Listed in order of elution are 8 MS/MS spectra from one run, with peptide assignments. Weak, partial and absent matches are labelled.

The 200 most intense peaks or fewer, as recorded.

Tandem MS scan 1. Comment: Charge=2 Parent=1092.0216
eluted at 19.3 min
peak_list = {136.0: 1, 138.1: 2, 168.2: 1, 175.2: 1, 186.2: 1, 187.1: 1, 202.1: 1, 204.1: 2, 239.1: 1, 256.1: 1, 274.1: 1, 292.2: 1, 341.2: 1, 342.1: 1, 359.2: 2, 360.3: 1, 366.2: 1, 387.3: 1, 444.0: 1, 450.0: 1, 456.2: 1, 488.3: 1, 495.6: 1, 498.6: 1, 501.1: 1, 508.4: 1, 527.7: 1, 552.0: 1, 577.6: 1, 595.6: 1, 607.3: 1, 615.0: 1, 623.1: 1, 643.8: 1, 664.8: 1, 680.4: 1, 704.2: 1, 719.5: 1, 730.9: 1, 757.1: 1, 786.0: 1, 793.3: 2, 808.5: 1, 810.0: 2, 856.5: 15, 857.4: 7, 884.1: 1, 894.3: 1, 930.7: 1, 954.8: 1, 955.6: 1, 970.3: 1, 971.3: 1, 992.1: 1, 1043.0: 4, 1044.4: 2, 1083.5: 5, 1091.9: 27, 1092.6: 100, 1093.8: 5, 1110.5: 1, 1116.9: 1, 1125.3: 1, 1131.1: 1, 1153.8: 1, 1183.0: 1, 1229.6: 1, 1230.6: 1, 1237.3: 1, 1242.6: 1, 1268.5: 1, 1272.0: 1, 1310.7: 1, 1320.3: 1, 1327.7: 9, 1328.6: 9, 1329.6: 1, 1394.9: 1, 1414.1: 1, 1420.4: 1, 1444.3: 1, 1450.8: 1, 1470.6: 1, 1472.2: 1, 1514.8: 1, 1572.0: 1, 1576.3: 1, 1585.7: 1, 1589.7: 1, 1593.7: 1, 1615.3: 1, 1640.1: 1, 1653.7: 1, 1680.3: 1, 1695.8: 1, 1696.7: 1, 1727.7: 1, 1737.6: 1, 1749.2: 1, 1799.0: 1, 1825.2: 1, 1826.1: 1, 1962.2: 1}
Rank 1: VRSSYYVVSGNDPAAEEPSR
P(correct): 90%
Chemical formula: C93H143N27O34 | Neutral mass: 2182.029 Da
Annotated peaks:
136.0: Imm-Y
175.2: y1
239.1: b2-17
256.1: b2
341.2: y3-18
342.1: y3-17
359.2: y3
360.3: y3 isotope
488.3: y4
856.5: y8
857.4: y8 isotope
1229.6: y12
1327.7: b12
1328.6: y13
1329.6: y13 isotope
1695.8: b16

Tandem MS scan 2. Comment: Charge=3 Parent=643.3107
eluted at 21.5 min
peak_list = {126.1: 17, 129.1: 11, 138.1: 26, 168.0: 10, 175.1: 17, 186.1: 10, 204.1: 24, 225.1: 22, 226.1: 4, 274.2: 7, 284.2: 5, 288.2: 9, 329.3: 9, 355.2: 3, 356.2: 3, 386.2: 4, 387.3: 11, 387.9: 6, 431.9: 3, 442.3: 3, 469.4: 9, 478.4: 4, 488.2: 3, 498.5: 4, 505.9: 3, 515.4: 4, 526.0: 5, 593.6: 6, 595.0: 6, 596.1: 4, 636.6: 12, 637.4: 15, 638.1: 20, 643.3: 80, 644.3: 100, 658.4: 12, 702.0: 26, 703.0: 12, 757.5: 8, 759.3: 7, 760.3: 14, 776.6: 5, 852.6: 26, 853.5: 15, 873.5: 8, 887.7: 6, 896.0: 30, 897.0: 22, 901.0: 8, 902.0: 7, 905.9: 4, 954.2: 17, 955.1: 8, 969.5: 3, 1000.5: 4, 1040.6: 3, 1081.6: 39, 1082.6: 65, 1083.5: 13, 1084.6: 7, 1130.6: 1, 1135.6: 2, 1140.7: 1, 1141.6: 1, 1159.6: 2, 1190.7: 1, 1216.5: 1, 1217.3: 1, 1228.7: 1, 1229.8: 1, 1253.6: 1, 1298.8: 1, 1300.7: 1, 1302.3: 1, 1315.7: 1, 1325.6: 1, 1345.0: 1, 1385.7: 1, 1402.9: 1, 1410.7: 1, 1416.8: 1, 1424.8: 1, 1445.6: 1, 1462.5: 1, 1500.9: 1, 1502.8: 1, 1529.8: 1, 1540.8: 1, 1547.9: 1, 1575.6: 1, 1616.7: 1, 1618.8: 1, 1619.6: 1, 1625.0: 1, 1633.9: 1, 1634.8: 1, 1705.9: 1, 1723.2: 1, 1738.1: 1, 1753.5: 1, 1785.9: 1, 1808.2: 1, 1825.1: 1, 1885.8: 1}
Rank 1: HSWDSPAFNNDVVQRR
P(correct): 99%
Chemical formula: C83H122N28O26 | Neutral mass: 1926.910 Da
Annotated peaks:
175.1: y1
225.1: b2
329.3: y5^2
442.3: y3-17
526.0: b4
636.6: b11^2
637.4: precursor-18^3
658.4: y11^2
702.0: y12^2
759.3: y13^2
852.6: y14^2
896.0: y15^2
1000.5: y8

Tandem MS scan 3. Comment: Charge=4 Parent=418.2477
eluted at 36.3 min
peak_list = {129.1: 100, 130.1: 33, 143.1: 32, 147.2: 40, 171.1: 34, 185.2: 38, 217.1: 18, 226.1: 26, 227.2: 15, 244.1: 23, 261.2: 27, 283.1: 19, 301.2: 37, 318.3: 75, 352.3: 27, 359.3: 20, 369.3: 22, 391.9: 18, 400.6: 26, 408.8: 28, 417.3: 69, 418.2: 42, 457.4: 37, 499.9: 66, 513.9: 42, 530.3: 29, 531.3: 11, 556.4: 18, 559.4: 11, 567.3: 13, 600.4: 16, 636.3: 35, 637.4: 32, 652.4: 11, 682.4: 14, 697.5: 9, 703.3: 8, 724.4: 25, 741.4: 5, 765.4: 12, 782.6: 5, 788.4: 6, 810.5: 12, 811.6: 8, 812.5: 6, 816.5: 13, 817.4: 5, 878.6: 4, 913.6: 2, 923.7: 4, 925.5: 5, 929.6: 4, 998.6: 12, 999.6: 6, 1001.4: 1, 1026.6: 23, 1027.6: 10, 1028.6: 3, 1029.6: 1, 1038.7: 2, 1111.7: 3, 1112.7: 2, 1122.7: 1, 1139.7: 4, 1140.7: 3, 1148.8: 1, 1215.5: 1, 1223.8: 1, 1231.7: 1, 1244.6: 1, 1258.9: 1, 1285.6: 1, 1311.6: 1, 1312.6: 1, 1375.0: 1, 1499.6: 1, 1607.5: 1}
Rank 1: none found
Neutral mass: 1668.962 Da

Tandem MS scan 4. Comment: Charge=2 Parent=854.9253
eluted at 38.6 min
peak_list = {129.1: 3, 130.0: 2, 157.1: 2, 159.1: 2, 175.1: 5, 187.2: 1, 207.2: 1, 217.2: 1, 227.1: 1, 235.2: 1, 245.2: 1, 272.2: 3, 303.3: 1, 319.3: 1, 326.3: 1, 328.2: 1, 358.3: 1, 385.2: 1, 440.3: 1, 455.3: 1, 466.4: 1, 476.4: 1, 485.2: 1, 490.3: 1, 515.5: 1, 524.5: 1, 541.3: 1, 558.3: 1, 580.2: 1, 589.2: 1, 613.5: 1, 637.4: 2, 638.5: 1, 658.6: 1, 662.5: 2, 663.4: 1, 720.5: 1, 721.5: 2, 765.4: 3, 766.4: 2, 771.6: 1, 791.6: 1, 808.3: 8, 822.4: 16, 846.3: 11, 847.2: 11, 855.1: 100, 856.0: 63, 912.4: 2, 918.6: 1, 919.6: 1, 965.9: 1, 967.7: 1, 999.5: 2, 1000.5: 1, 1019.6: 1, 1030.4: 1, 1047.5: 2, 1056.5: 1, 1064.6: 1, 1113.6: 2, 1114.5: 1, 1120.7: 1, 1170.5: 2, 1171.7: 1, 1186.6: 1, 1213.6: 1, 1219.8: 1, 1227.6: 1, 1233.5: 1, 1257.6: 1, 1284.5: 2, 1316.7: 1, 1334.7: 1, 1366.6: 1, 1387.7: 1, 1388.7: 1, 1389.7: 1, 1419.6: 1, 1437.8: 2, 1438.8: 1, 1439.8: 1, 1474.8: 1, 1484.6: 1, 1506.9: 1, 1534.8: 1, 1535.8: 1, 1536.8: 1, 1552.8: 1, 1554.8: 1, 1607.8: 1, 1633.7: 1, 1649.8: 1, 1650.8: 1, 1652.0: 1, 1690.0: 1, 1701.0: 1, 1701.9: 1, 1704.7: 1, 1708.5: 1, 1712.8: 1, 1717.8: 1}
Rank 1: RDAFVNSQEWTLSR
P(correct): 99%
Chemical formula: C74H113N23O24 | Neutral mass: 1707.836 Da
Annotated peaks:
129.1: a1
157.1: y1-18
159.1: Imm-W
175.1: y1
245.2: y2-17
272.2: b2
326.3: b3-17
358.3: y3-17
476.4: y4
490.3: b4
662.5: y5
663.4: y5 isotope
791.6: y6
846.3: precursor-18^2
918.6: b8
1019.6: a9
1047.5: b9
1120.7: y9
1219.8: y10
1233.5: b10
1316.7: b11-18
1334.7: b11
1437.8: y12
1438.8: y12 isotope
1535.8: y13-17
1536.8: y13-17 isotope
1552.8: y13

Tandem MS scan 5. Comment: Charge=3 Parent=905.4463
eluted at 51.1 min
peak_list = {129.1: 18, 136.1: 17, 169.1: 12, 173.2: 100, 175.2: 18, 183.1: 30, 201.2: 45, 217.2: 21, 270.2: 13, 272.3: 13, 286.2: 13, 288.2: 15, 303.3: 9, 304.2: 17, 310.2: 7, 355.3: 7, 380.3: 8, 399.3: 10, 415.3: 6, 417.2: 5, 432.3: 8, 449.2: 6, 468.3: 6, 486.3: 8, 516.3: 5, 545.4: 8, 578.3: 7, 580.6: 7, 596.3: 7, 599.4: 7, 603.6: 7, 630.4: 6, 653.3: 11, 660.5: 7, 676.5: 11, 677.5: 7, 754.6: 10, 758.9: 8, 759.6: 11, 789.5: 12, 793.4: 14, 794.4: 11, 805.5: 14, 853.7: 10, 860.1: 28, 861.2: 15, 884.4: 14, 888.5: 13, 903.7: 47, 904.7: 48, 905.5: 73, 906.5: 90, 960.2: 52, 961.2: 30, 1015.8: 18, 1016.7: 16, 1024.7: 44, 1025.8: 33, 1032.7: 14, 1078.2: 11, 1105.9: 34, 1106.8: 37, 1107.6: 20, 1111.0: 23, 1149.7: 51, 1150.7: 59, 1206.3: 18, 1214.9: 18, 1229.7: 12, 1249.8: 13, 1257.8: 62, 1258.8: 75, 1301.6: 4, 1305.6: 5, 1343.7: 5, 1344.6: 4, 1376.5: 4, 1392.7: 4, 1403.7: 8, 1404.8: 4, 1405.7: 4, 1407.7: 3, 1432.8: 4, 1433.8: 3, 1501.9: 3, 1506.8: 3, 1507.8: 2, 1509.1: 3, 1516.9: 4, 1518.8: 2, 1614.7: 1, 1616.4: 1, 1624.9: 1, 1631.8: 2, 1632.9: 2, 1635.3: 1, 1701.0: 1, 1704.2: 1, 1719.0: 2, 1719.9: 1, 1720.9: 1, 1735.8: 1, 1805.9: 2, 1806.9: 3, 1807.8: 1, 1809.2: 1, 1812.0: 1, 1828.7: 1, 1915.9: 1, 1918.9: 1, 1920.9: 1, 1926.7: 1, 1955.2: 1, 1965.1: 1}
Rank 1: SLSESYELSSDLQDKQVEMLERK
P(correct): 99%
Chemical formula: C114H188N30O44S | Neutral mass: 2713.317 Da
Annotated peaks:
129.1: y1-18
136.1: Imm-Y
173.2: a2
183.1: b2-18
201.2: b2
270.2: b3-18
286.2: y2-17
288.2: b3
303.3: y2
415.3: y3-17
417.2: b4
432.3: y3
486.3: b5-18
545.4: y4
676.5: y5
758.9: y12^2
805.5: y6
860.1: y14^2
960.2: y16^2
1024.7: y17^2
1032.7: y8
1105.9: y18^2
1149.7: y19^2
1257.8: y21^2
1403.7: y11
1404.8: y11 isotope
1516.9: y12
1631.8: y13
1632.9: y13 isotope
1719.0: y14
1719.9: y14 isotope
1805.9: y15
1806.9: y15 isotope
1918.9: y16

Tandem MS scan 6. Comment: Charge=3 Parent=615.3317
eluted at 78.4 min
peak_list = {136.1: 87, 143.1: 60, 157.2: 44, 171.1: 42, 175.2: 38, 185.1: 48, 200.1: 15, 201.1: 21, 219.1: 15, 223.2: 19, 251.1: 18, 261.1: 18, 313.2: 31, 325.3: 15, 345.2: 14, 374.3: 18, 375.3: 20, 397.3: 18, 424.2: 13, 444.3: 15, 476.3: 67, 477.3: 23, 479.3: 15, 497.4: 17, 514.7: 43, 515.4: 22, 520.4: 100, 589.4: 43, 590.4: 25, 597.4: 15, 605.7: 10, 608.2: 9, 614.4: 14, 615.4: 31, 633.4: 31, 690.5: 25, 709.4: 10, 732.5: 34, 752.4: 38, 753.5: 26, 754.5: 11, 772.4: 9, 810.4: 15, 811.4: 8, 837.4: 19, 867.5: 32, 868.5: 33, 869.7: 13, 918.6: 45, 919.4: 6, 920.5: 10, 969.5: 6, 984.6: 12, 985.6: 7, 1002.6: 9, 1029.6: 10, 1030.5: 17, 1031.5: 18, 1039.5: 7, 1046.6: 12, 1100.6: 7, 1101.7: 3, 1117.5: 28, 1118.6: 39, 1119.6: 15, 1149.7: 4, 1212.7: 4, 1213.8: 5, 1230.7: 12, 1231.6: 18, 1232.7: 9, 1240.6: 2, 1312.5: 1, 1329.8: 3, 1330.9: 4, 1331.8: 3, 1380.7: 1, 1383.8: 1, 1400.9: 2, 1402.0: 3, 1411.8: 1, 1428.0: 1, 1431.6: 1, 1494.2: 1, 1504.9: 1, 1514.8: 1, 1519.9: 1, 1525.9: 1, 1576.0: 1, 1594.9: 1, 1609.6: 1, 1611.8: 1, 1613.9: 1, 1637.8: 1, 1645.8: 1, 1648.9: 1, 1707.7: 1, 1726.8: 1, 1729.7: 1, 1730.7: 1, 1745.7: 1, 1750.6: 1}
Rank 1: AVATTAVISYDYLTSLR
P(correct): 99%
Chemical formula: C83H134N20O27 | Neutral mass: 1842.973 Da
Annotated peaks:
136.1: Imm-Y
143.1: a2
157.2: y1-18
171.1: b2
175.2: y1
325.3: b4-18
375.3: y3
444.3: b5
476.3: y4
477.3: y4 isotope
497.4: b6-18
515.4: b6
589.4: y5
752.4: y6
837.4: y15^2
867.5: y7
1030.5: y8
1100.6: y9-17
1101.7: y9-17 isotope
1117.5: y9
1212.7: y10-18
1230.7: y10
1329.8: y11

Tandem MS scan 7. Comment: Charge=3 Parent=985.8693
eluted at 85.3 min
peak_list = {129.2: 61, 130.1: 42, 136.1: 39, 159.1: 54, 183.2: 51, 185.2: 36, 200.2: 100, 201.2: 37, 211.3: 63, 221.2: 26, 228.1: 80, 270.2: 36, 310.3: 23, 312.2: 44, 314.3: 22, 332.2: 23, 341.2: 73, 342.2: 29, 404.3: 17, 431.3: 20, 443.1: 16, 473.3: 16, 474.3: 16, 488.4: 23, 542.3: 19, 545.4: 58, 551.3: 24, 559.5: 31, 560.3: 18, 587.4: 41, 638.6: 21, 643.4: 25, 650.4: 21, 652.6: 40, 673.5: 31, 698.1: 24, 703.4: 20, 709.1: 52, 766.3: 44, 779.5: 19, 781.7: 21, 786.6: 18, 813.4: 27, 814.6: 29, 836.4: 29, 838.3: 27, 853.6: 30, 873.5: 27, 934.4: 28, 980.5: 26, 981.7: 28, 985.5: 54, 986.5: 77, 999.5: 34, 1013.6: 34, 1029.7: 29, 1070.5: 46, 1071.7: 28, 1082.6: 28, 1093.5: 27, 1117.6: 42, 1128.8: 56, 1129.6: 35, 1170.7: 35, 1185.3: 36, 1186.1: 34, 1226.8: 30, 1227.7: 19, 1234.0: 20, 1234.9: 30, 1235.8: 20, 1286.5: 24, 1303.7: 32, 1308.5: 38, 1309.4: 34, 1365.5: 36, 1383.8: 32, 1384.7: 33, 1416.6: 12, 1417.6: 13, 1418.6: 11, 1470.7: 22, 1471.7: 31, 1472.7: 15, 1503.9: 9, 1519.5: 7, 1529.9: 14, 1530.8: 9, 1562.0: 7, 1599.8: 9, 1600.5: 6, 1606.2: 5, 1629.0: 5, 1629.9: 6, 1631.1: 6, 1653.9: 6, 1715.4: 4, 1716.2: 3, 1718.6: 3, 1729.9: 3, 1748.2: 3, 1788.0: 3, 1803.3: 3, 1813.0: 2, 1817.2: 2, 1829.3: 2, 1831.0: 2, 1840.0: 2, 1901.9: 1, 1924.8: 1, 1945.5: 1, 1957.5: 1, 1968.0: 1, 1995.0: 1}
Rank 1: NILFVIAKPDVFKSPASDTYVVFGEAK
P(correct): 98%
Chemical formula: C140H215N31O39 | Neutral mass: 2954.586 Da
Annotated peaks:
129.2: y1-18
136.1: Imm-Y
200.2: a2 or y2-18
228.1: b2
341.2: b3
404.3: y4
488.4: b4
551.3: y5
587.4: b5
650.4: y6
873.5: y16^2
980.5: y18^2
1013.6: y9
1093.5: y20^2 or b10-18
1128.8: y21^2 or y10
1185.3: y22^2
1234.9: y23^2
1286.5: y12
1308.5: y24^2
1383.8: y13
1384.7: y13 isotope
1470.7: y14

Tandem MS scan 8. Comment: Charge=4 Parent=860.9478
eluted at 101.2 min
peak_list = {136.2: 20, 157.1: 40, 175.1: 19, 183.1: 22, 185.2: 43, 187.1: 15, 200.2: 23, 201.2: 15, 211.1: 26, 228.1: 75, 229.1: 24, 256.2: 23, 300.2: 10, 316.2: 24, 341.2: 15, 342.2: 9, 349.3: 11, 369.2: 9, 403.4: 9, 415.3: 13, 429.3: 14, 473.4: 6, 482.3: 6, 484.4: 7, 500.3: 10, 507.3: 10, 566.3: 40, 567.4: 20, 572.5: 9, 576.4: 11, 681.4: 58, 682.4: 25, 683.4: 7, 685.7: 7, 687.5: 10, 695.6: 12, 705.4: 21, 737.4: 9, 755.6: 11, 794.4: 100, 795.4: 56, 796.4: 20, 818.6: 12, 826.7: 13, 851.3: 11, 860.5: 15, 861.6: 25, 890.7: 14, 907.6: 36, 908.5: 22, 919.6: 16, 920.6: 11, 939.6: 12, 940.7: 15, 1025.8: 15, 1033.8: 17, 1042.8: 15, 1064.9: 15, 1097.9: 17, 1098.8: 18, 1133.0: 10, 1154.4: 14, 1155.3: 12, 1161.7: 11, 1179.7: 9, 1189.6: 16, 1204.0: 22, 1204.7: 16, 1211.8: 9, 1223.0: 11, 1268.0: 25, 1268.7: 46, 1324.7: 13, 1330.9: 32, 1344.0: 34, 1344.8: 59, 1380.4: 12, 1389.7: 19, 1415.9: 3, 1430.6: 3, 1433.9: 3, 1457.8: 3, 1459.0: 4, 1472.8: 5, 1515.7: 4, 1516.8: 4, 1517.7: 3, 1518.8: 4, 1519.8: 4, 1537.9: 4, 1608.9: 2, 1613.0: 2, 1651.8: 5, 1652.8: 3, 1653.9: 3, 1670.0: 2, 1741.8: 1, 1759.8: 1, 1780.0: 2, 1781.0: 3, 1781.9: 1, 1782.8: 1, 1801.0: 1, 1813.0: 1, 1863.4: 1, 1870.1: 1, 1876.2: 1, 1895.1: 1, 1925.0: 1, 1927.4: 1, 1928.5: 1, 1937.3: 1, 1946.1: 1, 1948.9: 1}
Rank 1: LNLGEEVPVIIHRDNIISDYDQIIDYVER
P(correct): 99%
Chemical formula: C153H242N40O50 | Neutral mass: 3439.762 Da
Annotated peaks:
136.2: Imm-Y
157.1: y1-18
175.1: y1
200.2: a2
211.1: b2-17
228.1: b2
341.2: b3
403.4: y3
566.3: y4
567.4: y4 isotope
681.4: y5
682.4: y5 isotope
737.4: b7-18
755.6: b7 or y18^3
794.4: y6
795.4: y6 isotope
907.6: y7
908.5: y7 isotope
919.6: y15-18^2
1064.9: b19^2
1133.0: y18^2
1204.0: b21^2
1268.0: b22^2
1344.0: y22^2
1457.8: y24^2
1515.7: y12
1516.8: y12 isotope
1741.8: y14
1813.0: b16

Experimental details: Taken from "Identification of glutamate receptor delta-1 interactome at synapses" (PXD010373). The sample originates from Mus musculus. Experimental condition: strain: Swiss; material: brain synaptic membrane fraction; time: postnatal day 15; extract: immunoprecipitation, on-bead tryptic digest. Cleavage enzyme: trypsin. Measured on Orbitrap Fusion Lumos (HCD). Fragment m/z values are accurate only to about 0.5.